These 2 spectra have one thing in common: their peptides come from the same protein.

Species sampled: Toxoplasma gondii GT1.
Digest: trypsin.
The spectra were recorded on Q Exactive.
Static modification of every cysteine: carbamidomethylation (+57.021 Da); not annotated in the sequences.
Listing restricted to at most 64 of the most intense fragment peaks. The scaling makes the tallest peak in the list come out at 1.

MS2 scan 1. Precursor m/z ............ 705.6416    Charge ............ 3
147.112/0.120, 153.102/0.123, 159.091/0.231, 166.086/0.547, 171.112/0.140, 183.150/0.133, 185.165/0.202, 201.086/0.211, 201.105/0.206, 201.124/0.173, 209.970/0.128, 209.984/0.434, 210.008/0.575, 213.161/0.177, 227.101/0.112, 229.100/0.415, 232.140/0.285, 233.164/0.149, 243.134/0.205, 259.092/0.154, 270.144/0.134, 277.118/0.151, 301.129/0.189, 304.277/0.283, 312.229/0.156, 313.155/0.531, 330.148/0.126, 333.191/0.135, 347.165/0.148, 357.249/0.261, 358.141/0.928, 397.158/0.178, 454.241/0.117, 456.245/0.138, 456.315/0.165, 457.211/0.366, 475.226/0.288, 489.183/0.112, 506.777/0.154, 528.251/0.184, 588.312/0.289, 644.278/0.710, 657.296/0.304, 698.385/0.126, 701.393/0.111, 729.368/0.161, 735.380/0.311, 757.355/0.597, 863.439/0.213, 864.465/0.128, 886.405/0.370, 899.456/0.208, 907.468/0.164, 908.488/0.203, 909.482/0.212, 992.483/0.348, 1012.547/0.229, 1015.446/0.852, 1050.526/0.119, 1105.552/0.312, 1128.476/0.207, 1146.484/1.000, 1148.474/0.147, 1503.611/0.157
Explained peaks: 166.086: y1+, 301.129: b2+, 313.155: y2+, 358.141: EMP internal, 397.158: b3-H2O+, 457.211: PMEV internal, 489.183: EMPM internal, 528.251: PMEVA internal, 644.278: b5+, 729.368: a6+, 757.355: b6+, 886.405: b7+, 1015.446: b8+, 1128.476: b9-H2O+, 1146.484: b9+, 1503.611: b12+
Sequence: HYNTQIEEMPMEVAEFF (confidence 99%)

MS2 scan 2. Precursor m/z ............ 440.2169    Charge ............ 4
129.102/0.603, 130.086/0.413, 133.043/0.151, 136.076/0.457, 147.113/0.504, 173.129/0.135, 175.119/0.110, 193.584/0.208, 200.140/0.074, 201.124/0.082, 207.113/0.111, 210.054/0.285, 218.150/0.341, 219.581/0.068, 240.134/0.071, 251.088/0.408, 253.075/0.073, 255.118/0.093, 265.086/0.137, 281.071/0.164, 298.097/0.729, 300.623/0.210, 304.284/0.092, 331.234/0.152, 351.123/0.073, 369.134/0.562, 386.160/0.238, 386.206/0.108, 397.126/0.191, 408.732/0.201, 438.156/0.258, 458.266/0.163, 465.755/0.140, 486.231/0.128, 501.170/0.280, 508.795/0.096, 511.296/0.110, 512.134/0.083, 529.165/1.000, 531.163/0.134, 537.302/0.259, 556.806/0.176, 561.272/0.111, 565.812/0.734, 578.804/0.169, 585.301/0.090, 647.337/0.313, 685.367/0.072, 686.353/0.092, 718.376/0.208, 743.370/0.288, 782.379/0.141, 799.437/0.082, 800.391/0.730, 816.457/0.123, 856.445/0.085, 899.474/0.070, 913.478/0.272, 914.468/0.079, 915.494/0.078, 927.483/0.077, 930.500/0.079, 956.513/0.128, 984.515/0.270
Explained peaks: 129.102: y1-H2O+, 130.086: y1-NH3+, 133.043: a1+, 147.113: y1+, 200.140: y2-H2O+, 201.124: y2-NH3+, 218.150: y2+, 265.086: b4++, 298.097: b2+, 331.234: y3+, 351.123: b3-H2O+, 369.134: b3+, 408.732: y7++, 458.266: y8++, 486.231: VRDD internal, 501.170: a4+, 508.795: y9++, 529.165: b4+, 537.302: y10++, 556.806: y11-H2O++, 565.812: y11++, 686.353: y13-H2O++, 799.437: y7-NH3+, 816.457: y7+
Sequence: CHACVGGTVVRDDIAK (confidence 99%)

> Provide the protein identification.
RNA helicase (TGGT1_250770, A0A125YLG0).

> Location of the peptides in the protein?
CHACVGGTVVRDDIAK (138-153), HYNTQIEEMPMEVAEFF (396-412).

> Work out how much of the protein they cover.
Sequence coverage: 33/412 residues, 8%.